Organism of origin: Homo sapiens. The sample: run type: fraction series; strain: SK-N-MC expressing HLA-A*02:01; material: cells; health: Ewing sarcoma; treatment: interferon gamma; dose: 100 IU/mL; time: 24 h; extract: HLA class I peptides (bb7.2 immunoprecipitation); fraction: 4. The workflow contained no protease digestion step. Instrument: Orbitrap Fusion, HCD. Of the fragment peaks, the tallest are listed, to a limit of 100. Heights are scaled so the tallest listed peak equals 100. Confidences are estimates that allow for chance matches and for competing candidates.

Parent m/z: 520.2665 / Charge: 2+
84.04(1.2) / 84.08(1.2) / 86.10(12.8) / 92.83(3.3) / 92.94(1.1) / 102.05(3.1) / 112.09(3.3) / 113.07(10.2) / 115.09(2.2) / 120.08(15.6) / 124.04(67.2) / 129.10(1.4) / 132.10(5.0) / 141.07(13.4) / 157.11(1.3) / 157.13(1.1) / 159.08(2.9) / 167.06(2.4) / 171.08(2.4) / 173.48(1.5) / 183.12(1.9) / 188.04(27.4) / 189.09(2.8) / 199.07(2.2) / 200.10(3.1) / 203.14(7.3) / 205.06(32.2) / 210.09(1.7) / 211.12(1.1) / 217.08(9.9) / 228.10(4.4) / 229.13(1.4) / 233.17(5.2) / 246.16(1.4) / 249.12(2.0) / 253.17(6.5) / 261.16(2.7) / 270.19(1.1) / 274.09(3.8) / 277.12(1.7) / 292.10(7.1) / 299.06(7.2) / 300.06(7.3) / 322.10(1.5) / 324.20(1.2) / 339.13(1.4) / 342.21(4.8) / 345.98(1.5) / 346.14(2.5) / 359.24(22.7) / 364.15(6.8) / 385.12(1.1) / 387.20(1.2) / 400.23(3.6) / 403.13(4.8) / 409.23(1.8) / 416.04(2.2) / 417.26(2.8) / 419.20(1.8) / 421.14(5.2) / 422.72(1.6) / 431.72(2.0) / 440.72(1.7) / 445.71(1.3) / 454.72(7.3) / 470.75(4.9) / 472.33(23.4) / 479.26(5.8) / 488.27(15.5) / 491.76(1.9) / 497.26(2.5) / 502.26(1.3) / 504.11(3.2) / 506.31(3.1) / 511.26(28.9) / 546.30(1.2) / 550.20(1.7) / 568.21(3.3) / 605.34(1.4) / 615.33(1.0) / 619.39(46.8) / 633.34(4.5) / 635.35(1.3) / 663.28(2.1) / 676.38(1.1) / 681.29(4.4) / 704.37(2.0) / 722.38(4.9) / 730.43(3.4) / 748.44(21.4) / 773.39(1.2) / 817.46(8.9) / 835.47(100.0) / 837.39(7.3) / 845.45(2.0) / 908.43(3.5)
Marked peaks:
m/z 84.04: Imm-E-H2O
m/z 86.10: Imm-L/I
m/z 102.05: Imm-E
m/z 112.09: Imm-R-NH3
m/z 120.08: Imm-F
m/z 132.10: y1
m/z 141.07: b2-CH4SO
m/z 189.09: internal SE-CO
m/z 199.07: internal SE-H2O
m/z 203.14: y2
m/z 205.06: b2
m/z 217.08: internal SE
m/z 228.10: b3-CH4SO
m/z 233.17: internal FL-CO
m/z 249.12: internal EF-CO
m/z 261.16: internal FL
m/z 270.19: internal LR
m/z 274.09: b3-H2O
m/z 277.12: internal EF
m/z 292.10: b3
m/z 342.21: y3-NH3
m/z 346.14: internal SEF-H2O
m/z 359.24: y3
m/z 364.15: internal SEF
m/z 403.13: b4-H2O
m/z 409.23: y7-H2O++
m/z 417.26: internal FLR
m/z 419.20: b7++
m/z 421.14: b4
m/z 445.71: b8-H2O++
m/z 454.72: b8++
m/z 472.33: y4
m/z 488.27: p-CH4SO++
m/z 491.76: y8++
m/z 511.26: p-H2O++
m/z 546.30: internal EFLR
m/z 550.20: b5-H2O
m/z 568.21: b5
m/z 619.39: y5
m/z 663.28: b6-H2O
m/z 681.29: b6
m/z 730.43: y6-H2O
m/z 748.44: y6
m/z 773.39: b7-CH4SO
m/z 817.46: y7-H2O
m/z 835.47: y7
m/z 837.39: b7
m/z 908.43: b8
Assignment: GM(ox)SEFLRAL, probability 99%
Modifications: oxidation on M2; Formula: C45H74N12O14S; Theoretical neutral mass: 1038.5168 Da; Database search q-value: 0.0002; Observed mass: 1038.518 Da